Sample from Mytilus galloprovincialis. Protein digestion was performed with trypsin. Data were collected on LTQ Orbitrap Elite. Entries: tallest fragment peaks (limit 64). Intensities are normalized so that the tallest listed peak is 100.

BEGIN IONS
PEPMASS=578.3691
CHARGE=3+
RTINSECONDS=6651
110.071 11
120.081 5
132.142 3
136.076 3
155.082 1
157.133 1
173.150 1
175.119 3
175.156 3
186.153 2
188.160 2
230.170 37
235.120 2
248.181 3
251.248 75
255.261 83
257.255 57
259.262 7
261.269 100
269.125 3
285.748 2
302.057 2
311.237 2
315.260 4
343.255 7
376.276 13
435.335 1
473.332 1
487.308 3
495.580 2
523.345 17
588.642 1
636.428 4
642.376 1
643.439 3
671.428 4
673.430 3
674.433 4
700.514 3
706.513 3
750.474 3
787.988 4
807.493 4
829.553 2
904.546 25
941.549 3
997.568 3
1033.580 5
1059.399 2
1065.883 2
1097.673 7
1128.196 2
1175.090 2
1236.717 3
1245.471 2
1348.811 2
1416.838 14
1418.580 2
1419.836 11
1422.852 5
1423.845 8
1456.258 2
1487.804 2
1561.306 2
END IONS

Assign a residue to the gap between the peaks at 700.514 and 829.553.
The gap is 129.039, which matches glutamate (E), residue mass 129.043.

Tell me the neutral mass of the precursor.
1732.085 Da, which is the difference m/z − 1.00728 multiplied by 3.

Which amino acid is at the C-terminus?
That is lysine (K).

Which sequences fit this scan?
[TMT6plex]-IK[TMT6plex]EPGNIFK[TMT6plex] [0.99]

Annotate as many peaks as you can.
imm(F) = 120.08; whole tag = 230.17; a1 = 315.26; b1 = 343.26; y1 = 376.28; y2 = 523.35; y3 = 636.43; b2 = 700.51; y4 = 750.47; y5 = 807.49; b3 = 829.55; y6 = 904.55; y7 = 1033.58; b6 = 1097.67

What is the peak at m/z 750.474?
m/z 750.474 = y4; the last 4 residues (NIFK), charge 1+.

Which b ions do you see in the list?
b1, b2, b3 and b6.

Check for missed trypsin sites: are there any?
n = 1; after K2.